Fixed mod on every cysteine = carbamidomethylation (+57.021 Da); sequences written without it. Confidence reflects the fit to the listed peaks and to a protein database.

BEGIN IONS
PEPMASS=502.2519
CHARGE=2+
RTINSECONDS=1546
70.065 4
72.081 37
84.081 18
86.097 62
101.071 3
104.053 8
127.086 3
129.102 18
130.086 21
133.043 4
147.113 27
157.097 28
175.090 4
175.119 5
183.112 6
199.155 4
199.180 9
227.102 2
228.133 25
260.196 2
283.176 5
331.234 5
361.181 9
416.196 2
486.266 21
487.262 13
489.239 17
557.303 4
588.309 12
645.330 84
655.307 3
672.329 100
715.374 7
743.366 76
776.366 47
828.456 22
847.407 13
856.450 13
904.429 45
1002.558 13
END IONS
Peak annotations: imm. V = 72.081, imm. Q = 101.071, imm. M = 104.053, a2 = 129.102, b2 = 157.097, y1 = 175.119, b3 = 228.133, y3 = 361.181, b5 = 416.196, y4 = 489.239, y5 = 588.309, y6 = 645.330, y7 = 776.366, y8 = 847.407, y9 = 904.429
Peptide: VGAMGVQGER (0.99)
Elemental formula: C40H70N14O14S
Calculated mass: 1002.4917 Da
Precursor mass error: -2.4 ppm
Share of listed intensity explained: 44%
Cleavages seen: 8 of 9
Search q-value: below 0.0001
Source protein: Fibrillar collagen NC1 domain-containing protein (G4VFE1)
Taxon: Schistosoma mansoni
Neutral mass: 1002.489 Da
Order taken from the database: G8-E9
Another precursor seems to contribute: RLTDADAIK, 2+, precursor 501.78. Ions: y1 = 147.113, y2 = 260.196, y3 = 331.234, b4 = 486.266, b5 = 557.303, b6 = 672.329, b7 = 743.366, b8 = 856.450

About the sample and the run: In terms of species, the sample is from Schistosoma mansoni. The enzyme used for digestion was trypsin. Source instrument: Q Exactive HF.